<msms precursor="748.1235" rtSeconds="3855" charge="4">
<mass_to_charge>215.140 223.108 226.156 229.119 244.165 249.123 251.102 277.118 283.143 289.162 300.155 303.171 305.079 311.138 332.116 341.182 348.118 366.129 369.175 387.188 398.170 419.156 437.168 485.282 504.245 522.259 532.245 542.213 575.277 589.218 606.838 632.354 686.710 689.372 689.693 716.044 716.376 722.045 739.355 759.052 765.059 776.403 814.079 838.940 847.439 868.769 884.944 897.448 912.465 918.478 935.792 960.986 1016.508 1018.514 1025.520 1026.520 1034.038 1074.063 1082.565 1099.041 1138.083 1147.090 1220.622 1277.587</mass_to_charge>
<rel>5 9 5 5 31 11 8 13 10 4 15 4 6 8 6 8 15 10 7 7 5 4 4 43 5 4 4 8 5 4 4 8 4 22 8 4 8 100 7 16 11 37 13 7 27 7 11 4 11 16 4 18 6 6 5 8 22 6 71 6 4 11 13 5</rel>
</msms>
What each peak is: 215.14 = internal-TI; 223.11 = internal-SY-CO; 226.16 = y2-H2O; 229.12 = internal-LN(+0.98); 244.17 = y2; 249.12 = internal-FE-CO; 251.10 = internal-SY; 277.12 = internal-FE; 283.14 = internal-YF-CO; 300.16 = b3; 311.14 = internal-YF; 348.12 = internal-N(+0.98)SY-H2O; 366.13 = internal-N(+0.98)SY; 369.18 = b4-H2O; 387.19 = b4; 398.17 = internal-SYF; 532.25 = b5-H2O; 606.84 = y10²⁺; 689.69 = y18³⁺; 722.05 = y19³⁺; 765.06 = y20³⁺; 814.08 = y21³⁺; 897.45 = y23³⁺; 935.79 = y24³⁺; 1025.52 = y18-NH3²⁺; 1034.04 = y18²⁺; 1082.57 = y19²⁺; 1138.08 = y20-H2O²⁺; 1147.09 = y20²⁺; 1220.62 = y21²⁺
Possible sequences:
1. ALN(+0.98)SYFEPPVEESALERRPETISEPK (confidence 85%)
2. none of these (confidence 15%)
Formula: C132H205N33O46; Monoisotopic mass: 2988.4716 Da; Precursor mass error: -2.3 ppm; Explained intensity: 56%; Bond coverage: 9 of 25; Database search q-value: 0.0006; Species: Homo sapiens; Neutral mass: 2988.465 Da

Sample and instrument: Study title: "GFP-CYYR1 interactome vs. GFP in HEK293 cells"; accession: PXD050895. The sample derives from Homo sapiens. Sample conditions: strain: HEK293; material: cell lysate; extract: GFP-Trap affinity pull-down. The sample was digested using trypsin. The measurements used Q Exactive HF-X as the mass spectrometer and HCD for fragmentation.